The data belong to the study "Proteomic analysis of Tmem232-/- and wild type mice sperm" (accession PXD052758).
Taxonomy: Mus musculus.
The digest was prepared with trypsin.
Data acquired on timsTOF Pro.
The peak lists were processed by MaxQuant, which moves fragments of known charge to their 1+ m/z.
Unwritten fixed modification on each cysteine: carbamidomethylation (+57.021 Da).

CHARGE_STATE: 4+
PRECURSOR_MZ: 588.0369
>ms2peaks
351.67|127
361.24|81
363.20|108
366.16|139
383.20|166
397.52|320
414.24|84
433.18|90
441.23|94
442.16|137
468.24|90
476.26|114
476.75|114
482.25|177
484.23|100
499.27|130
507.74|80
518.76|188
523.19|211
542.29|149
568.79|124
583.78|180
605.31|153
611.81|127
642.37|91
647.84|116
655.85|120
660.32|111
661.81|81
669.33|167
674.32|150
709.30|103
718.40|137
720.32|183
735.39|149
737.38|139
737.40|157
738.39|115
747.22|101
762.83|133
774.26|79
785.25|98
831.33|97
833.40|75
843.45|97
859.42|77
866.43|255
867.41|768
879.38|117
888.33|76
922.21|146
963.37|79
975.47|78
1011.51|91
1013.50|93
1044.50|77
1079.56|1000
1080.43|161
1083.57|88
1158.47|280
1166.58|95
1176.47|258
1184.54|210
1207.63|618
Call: AVASHYHTIVQEFENFDTLK (prob. 0.90)
PTMs: none
Calculated mass: 2348.1437 Da
Error: -10.7 ppm
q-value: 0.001
Measured neutral mass: 2348.118 Da
Marked peaks:
  361.24 y3
  476.26 y4
  583.78 precursor-NH3^4
  660.32 b12-NH3^2
  674.32 y16^3
  737.38 y6
  866.43 y7
  867.41 b8
  1013.50 y8
  1079.56 b10
  1207.63 b11